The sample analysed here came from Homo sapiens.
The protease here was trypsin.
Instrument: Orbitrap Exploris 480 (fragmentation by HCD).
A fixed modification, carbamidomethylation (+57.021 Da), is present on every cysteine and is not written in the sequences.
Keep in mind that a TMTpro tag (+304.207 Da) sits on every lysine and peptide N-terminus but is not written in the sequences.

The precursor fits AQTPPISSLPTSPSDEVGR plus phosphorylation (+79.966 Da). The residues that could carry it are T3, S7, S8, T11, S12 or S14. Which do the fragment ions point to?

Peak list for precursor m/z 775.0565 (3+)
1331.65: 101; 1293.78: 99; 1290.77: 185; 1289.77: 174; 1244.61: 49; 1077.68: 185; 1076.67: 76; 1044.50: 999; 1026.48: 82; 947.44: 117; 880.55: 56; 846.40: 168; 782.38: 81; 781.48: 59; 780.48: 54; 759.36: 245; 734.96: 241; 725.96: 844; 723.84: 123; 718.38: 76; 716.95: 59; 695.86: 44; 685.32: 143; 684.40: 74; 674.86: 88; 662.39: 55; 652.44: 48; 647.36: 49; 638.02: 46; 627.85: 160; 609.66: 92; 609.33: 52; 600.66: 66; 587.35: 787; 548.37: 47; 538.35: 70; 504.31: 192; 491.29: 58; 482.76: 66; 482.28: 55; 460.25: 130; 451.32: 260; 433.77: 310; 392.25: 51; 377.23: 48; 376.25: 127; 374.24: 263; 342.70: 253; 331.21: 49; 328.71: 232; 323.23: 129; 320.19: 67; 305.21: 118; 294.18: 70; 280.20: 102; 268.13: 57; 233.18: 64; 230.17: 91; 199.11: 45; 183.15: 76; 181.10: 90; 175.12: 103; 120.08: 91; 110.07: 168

b3 at 685.32, b4 at 782.38 and y13 at 1331.65: consistent with T3, not with S7. The assignment to T3 agrees with b3 at 685.32, b4 at 782.38 and y13 at 1331.65, while the assignment to S8 does not. On the basis of b3 at 685.32, y9 at 947.44 and y10 at 1044.50, the site that fits is T3, not T11. Result: site T3, AQT(ph)PPISSLPTSPSDEVGR.

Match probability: 99%
Annotation:
y10: 1044.50
b3-H3PO4: 587.35
y7: 759.36
b2: 504.31
y8: 846.40
b3: 685.32
y4: 460.25
b1: 376.25
cleaved tag: 305.21
y9: 947.44
y1: 175.12
y13: 1331.65
y10-H2O: 1026.48
b4: 782.38
b4-H3PO4: 684.40
y3: 331.21
y12: 1244.61